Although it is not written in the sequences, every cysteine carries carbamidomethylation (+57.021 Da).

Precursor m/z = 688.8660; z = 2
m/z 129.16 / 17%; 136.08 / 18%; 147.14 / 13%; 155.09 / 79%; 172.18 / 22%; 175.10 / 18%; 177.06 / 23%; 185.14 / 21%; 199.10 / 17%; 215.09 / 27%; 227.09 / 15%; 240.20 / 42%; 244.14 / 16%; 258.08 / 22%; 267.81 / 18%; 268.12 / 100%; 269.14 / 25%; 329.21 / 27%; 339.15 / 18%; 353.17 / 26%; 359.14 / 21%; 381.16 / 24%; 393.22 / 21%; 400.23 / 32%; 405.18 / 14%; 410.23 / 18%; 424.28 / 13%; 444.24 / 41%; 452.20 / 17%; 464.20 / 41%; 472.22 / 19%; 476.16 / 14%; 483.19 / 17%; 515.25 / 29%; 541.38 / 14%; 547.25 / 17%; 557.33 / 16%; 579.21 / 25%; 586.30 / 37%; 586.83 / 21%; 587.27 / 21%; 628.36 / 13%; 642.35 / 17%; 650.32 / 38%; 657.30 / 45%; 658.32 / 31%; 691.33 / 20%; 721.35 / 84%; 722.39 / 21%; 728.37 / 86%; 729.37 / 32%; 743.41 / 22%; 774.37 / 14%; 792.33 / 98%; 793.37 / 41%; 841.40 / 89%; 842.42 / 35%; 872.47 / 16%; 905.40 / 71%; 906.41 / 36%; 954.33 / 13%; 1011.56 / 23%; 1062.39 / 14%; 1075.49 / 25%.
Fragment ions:
- 147.14: y1
- 393.22: y3
- 464.20: y4
- 579.21: y5
- 650.32: y6
- 721.35: y7
- 792.33: y8
- 905.40: y9
- 1075.49: y11
- 586.83: y12++
- 359.14: b4
- 472.22: b5
- 774.37: y8-H2O
- 177.06: a2
- 557.33: a6
- 628.36: a7
- 444.24: a5 or y9-H2O++
- 722.39: y7 M+1
- 793.37: y8 M+1
- 906.41: y9 M+1
Best hit: GFPGILAAADAM[Oxidation]VK
Confidence: 99%
Close rivals: none in contention
Formula: C62H101N15O18S; Bonds covered: 11 of 13; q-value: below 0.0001; Source protein: Carboxysome shell protein CcmK (ccmK, Q10WQ2); Location: 13-26; Organism: Trichodesmium erythraeum; Observed mass: 1375.717 Da

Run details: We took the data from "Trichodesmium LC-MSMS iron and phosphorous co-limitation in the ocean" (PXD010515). Organism(s): Trichodesmium erythraeum IMS101. Experimental condition: strain: IMS101. Digest: trypsin. Instrument: Orbitrap Fusion. The fragment scans are low resolution (about ±0.5 m/z).